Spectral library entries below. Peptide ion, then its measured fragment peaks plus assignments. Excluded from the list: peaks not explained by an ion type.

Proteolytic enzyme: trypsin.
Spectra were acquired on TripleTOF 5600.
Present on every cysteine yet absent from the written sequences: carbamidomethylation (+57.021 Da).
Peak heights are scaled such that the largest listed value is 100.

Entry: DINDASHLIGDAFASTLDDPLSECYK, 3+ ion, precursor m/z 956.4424
Mz: 120.08 h: 7 annotation: F immonium
Mz: 310.18 h: 5 annotation: y2
Mz: 470.21 h: 19 annotation: y3
Mz: 599.25 h: 9 annotation: y4
Mz: 686.28 h: 20 annotation: y5
Mz: 799.36 h: 5 annotation: y6
Mz: 805.88 h: 14 annotation: b16-H2O 2+
Mz: 866.41 h: 12 annotation: b8
Mz: 896.42 h: 59 annotation: y7
Mz: 979.49 h: 25 annotation: b9
Mz: 1011.44 h: 34 annotation: y8
Mz: 1108.46 h: 5 annotation: y9-H2O
Mz: 1126.48 h: 100 annotation: y9
Mz: 1151.53 h: 16 annotation: b11
Mz: 1222.57 h: 46 annotation: b12
Mz: 1239.56 h: 39 annotation: y10
Mz: 1340.60 h: 16 annotation: y11
Mz: 1369.64 h: 7 annotation: b13
Mz: 1427.64 h: 21 annotation: y12
Mz: 1440.68 h: 18 annotation: b14
Mz: 1498.67 h: 9 annotation: y13
Mz: 1527.71 h: 4 annotation: b15
Mz: 1723.84 h: 14 annotation: b17-H2O
Mz: 1741.84 h: 8 annotation: b17
Mz: 1856.88 h: 6 annotation: b18
Mz: 1971.91 h: 7 annotation: b19
Mz: 2182.03 h: 4 annotation: b21
Mz: 2721.19 h: 4 annotation: b25
Mz: 2867.32 h: 42 annotation: precursor
ID confidence: 0.99

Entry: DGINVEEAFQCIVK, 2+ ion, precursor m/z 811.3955
Mz: 120.08 h: 6 annotation: F immonium
Mz: 214.12 h: 4 annotation: internal NV
Mz: 228.13 h: 4 annotation: internal IN
Mz: 229.12 h: 4 annotation: internal VE
Mz: 246.18 h: 6 annotation: y2
Mz: 258.14 h: 5 annotation: a3
Mz: 286.14 h: 15 annotation: b3
Mz: 400.18 h: 11 annotation: b4
Mz: 499.25 h: 18 annotation: b5
Mz: 519.30 h: 22 annotation: y4
Mz: 647.36 h: 14 annotation: y5
Mz: 757.32 h: 9 annotation: b7
Mz: 794.43 h: 19 annotation: y6
Mz: 975.44 h: 4 annotation: b9
Mz: 994.50 h: 40 annotation: y8
Mz: 1103.51 h: 4 annotation: b10
Mz: 1105.53 h: 5 annotation: y9-H2O
Mz: 1123.54 h: 100 annotation: y9
Mz: 1222.61 h: 26 annotation: y10
Mz: 1336.66 h: 25 annotation: y11
Mz: 1475.71 h: 7 annotation: b13
ID confidence: 0.99

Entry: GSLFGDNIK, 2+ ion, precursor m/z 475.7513
Mz: 120.08 h: 42 annotation: F immonium
Mz: 145.06 h: 7 annotation: b2
Mz: 147.11 h: 10 annotation: y1
Mz: 230.08 h: 8 annotation: internal DN
Mz: 240.14 h: 23 annotation: b3-H2O
Mz: 260.20 h: 15 annotation: y2
Mz: 287.10 h: 25 annotation: internal GDN
Mz: 374.24 h: 15 annotation: y3
Mz: 489.26 h: 8 annotation: y4
Mz: 528.27 h: 7 annotation: y5-H2O
Mz: 546.29 h: 67 annotation: y5
Mz: 693.36 h: 100 annotation: y6
Mz: 806.43 h: 10 annotation: y7
ID confidence: 0.99